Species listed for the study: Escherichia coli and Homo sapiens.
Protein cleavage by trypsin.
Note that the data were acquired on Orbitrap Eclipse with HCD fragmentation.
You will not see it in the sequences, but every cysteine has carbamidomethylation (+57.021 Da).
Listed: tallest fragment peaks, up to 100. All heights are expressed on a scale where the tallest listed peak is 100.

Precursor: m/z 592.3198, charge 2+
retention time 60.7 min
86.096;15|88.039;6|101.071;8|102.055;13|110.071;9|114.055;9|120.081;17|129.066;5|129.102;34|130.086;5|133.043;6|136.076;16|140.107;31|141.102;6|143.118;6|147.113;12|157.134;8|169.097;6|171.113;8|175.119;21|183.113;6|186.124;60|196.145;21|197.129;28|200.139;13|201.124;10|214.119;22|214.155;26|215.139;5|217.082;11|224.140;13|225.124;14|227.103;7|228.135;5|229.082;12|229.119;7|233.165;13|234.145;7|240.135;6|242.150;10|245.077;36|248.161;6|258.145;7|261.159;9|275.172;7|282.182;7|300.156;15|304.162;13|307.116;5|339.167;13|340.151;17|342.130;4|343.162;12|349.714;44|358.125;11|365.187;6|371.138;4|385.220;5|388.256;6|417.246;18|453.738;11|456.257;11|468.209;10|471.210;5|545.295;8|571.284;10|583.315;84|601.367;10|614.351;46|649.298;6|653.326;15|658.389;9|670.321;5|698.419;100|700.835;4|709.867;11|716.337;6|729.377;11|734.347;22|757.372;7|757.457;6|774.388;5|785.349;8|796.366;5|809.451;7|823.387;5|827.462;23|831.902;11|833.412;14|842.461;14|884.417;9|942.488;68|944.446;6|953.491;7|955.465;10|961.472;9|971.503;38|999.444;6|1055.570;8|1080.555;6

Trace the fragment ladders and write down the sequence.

In neutral form, the 2+ precursor at m/z 592.3198 has a mass of 1182.625 Da.

y series | from C-terminus | start H2O + H+ (19.018):
y1 175.119: +156.101 = R
y2 304.162: +129.043 = E
y3 417.246: +113.084 = L/I
y 601.367: +184.121 = tentatively A + L/I, order unknown
y 698.419: +97.052 = P
y 827.462: +129.043 = E
y 942.488: +115.026 = D
y 1055.570: +113.082 = L/I
From: last y ion; to: whole peptide (MH+); difference: 128.06 = Q

Reading, N- to C-terminus: QLDEP(184.121 Da)LER (unresolved stretches are given as masses). L stands for leucine or isoleucine, which have the same mass.

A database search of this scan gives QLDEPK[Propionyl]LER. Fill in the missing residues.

The gap of 184.121 is K[Propionyl], calculated 184.121.
Peptide mass: 1182.624 Da (calculated).

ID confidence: 90%
Labelled peaks: {"86.096": "imm(L/I)", "88.039": "imm(D)", "101.071": "a1", "102.055": "imm(E)", "175.119": "y1", "214.155": "a2", "224.140": "b2-H2O", "225.124": "b2-NH3", "242.150": "b2", "304.162": "y2", "339.167": "b3-H2O", "340.151": "b3-NH3", "342.130": "internal DEP", "349.714": "y5²⁺", "417.246": "y3", "468.209": "b4-H2O", "583.315": "parent-H2O²⁺", "601.367": "y4", "698.419": "y5", "809.451": "y6-H2O", "827.462": "y6", "942.488": "y7", "1055.570": "y8"}